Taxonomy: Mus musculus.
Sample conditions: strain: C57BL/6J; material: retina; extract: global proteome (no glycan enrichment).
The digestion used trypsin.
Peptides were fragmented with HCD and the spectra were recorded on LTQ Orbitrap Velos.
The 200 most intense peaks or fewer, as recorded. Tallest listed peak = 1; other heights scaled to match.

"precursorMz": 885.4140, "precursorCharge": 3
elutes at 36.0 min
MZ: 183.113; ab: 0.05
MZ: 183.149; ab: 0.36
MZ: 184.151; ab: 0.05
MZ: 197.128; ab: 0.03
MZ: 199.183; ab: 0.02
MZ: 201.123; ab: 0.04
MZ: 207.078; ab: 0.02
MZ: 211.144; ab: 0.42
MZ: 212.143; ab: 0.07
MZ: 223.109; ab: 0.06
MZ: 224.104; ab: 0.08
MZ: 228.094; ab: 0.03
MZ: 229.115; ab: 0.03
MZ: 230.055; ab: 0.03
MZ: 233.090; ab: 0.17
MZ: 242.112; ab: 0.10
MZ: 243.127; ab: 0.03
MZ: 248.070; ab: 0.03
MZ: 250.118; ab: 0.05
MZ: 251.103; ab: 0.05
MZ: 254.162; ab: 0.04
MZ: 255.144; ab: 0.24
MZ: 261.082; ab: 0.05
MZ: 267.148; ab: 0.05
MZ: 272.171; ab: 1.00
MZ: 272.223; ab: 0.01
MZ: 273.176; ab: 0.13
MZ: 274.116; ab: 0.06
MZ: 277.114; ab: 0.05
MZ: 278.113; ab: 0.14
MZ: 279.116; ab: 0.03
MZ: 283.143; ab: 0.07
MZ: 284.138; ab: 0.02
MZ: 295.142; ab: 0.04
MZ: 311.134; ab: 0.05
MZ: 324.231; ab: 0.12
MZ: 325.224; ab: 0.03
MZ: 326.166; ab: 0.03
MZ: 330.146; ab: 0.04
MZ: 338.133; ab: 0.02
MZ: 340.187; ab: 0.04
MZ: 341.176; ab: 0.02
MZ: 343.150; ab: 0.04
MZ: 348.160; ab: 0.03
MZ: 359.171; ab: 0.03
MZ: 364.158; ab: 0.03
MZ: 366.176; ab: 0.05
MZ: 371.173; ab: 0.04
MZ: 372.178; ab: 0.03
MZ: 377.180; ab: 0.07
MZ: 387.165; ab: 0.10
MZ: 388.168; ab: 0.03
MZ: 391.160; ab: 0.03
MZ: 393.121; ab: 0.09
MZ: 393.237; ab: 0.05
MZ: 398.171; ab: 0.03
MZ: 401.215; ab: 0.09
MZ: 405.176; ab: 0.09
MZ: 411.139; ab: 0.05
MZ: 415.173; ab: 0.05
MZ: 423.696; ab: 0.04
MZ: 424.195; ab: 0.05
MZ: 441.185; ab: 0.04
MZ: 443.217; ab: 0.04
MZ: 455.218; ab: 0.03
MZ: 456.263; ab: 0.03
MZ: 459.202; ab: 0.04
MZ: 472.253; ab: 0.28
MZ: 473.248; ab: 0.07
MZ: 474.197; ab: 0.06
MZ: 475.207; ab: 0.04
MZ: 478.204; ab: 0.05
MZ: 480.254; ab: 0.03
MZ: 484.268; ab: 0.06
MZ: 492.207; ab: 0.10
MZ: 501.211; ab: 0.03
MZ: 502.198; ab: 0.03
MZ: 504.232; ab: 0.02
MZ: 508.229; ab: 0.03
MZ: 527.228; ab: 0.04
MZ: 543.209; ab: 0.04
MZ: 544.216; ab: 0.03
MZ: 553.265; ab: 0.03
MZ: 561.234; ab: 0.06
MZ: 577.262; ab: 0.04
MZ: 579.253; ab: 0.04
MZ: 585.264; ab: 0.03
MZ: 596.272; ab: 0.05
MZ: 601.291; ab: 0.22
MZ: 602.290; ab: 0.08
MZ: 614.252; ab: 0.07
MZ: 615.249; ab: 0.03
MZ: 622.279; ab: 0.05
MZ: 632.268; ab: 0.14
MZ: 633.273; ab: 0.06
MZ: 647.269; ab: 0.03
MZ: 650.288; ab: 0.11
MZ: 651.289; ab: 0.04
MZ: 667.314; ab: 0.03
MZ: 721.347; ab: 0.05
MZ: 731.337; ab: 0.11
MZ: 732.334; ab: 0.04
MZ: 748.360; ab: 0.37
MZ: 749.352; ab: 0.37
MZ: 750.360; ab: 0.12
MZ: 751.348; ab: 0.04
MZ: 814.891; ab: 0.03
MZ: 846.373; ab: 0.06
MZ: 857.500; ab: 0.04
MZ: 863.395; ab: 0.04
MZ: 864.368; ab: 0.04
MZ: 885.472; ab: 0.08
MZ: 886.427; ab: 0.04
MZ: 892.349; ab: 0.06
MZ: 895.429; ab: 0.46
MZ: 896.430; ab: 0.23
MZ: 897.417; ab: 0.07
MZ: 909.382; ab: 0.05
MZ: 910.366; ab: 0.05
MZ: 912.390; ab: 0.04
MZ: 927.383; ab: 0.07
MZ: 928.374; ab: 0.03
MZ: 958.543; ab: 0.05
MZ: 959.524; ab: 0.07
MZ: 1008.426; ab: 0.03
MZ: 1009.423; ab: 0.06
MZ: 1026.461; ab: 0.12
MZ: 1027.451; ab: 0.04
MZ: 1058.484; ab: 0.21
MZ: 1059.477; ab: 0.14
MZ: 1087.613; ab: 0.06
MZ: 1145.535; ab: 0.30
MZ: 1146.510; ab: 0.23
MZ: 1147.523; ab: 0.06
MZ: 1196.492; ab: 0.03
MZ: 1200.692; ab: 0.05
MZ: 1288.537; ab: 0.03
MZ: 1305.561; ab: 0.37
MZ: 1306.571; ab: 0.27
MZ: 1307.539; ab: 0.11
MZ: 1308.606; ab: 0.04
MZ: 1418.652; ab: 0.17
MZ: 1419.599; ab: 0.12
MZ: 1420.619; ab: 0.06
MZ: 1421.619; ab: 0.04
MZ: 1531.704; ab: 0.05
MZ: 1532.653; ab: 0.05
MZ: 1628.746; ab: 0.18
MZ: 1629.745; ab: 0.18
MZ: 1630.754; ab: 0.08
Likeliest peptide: YNPGSYSSAVPLLC(cam)SYFFEAEPR - 99%
Formula: C122H172N28O37S
Theoretical neutral mass: 2653.2159 Da
Precursor mass error: +1.6 ppm
Explained intensity: 59%
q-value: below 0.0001
Organism: Mus musculus
Measured neutral mass: 2653.220 Da
Peak labels: 272.17 is y2, 895.43 is y7, 211.14 is int. PL, 1305.56 is y10, 748.36 is y6, 183.15 is int. PL-CO, 1145.54 is y9, 472.25 is y4, 1306.57 is y10 13C, 255.14 is y2-NH3, 896.43 is y7 13C, 601.29 is y5, 1058.48 is y8, 1629.75 is y13 13C, 1628.75 is y13, 1418.65 is y11, 233.09 is int. SY-H2O, 278.11 is b2, 273.18 is y2 13C, 1026.46 is b10, 731.34 is y6-NH3, 492.21 is int. PGSYS, 242.11 is int. PGS, 401.22 is y3, 405.18 is int. PGSY, 224.10 is int. PGS-H2O, 602.29 is y5 13C, 1630.75 is y13 13C2, 927.38 is b9, 1009.42 is b10-NH3, 223.11 is int. SY-CO, 909.38 is b9-H2O, 267.15 is int. FF-CO, 910.37 is b9-NH3, 261.08 is b2-NH3, 366.18 is y6-NH3^2, 251.10 is int. SY, 250.12 is a2, 184.15 is int. PL-CO 13C, 1531.70 is y12, 295.14 is int. FF, 254.16 is y2-H2O, 732.33 is y6-NH3 13C, 1008.43 is b10-H2O, 814.89 is y13^2, 1288.54 is y10-NH3, 197.13 is int. VP, 398.17 is int. SYF, 502.20 is b5-NH3, 248.07 is int. C(cam)S, 279.12 is b2 13C, 455.22 is y4-NH3, 501.21 is b5-H2O, 338.13 is int. SYS